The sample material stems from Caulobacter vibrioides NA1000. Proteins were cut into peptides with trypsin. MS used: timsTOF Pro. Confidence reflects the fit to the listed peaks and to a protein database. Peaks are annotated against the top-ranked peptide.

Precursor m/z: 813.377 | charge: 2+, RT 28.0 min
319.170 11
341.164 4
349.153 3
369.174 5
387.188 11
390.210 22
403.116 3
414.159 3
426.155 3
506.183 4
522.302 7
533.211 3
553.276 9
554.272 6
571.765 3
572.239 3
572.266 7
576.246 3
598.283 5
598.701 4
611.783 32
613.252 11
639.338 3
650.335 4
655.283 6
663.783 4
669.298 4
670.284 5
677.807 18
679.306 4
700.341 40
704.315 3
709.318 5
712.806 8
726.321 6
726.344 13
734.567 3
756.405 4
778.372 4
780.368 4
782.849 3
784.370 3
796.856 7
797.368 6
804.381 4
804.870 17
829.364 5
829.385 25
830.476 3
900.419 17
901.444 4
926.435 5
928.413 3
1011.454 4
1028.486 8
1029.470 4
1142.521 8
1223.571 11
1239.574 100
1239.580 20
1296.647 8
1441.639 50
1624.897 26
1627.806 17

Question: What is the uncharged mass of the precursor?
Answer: In daltons, 1624.739, from (m/z − 1.00728) × 2.

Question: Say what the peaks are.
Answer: 319.17 [y3] | 369.17 [b4-H2O] | 387.19 [b4] | 390.21 [y4] | 414.16 [int. SDPN] | 553.28 [y5] | 571.77 [y10^2+] | 598.28 [b6] | 611.78 [y11-NH3^2+] | 669.30 [y12-NH3^2+] | 677.81 [y12^2+] | 700.34 [y6] | 709.32 [b7-NH3] | 712.81 [y13-NH3^2+] | 726.34 [b7] | 797.37 [b8] | 804.38 [p-H2O^2+] | 804.87 [p-NH3^2+] | 829.39 [y7] | 900.42 [y8] | 926.44 [b9] | 1011.45 [y9-NH3] | 1028.49 [y9] | 1142.52 [y10] | 1239.57 [y11] | 1441.64 [y13]

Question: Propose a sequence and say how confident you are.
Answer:
- ALSDPNQAEFYASGR - near certain, 99%

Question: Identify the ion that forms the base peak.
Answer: m/z 1239.574: y11, the last 11 residues (PNQAEFYASGR), charge 1+.

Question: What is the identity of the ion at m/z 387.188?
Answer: The ion observed at m/z 387.188 is b4. It represents the first 4 residues (ALSD), charge 1+.